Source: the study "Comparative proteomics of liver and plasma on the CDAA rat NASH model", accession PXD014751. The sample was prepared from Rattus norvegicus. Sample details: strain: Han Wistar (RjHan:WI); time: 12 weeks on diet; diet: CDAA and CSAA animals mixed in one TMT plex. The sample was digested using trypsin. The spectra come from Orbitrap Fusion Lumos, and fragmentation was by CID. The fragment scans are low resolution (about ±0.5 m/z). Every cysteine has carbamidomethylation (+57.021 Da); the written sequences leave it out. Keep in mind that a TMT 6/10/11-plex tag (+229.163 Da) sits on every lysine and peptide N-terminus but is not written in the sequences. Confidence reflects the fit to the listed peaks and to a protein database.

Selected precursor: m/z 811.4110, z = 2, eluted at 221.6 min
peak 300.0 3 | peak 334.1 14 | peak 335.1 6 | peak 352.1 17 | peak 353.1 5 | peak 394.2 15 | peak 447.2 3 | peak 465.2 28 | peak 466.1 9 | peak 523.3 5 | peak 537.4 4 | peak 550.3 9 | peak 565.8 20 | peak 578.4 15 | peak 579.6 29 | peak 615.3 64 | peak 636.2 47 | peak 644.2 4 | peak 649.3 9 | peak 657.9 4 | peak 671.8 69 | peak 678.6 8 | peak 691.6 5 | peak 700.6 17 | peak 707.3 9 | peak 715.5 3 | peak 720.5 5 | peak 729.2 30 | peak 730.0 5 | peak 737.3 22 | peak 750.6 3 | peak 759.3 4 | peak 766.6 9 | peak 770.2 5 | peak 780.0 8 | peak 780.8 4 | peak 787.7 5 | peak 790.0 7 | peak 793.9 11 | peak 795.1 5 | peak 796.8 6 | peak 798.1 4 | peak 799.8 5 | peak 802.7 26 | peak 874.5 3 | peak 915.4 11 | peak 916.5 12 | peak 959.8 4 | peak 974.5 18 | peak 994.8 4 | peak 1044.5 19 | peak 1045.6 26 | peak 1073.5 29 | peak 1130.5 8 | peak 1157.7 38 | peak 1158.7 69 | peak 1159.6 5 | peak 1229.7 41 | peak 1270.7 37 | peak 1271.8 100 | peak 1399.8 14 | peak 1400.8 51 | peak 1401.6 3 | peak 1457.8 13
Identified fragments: y3-H2O at 334.1; y3 at 352.1; y3 13C at 353.1; y4-H2O at 447.2; y4 at 465.2; y4 13C at 466.1; y5 at 578.4; y6 at 707.3; precursor-H2O++ at 802.7; b6 at 915.4; b7 at 1044.5; b8 at 1157.7; b9 at 1270.7; b10 at 1399.8
Ranking:
1. TLNDELEIIEGM[+15.9949] (0.99)
Modifications: oxidation on M12
Precursor mass error: -2.8 ppm
Matched intensity: 22%
Bond coverage: 5 of 11
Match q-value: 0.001
Protein: 60 kDa heat shock protein, mitochondrial (Hspd1, P63039)
Residues: 206-217
Specificity: one end was not made by the enzyme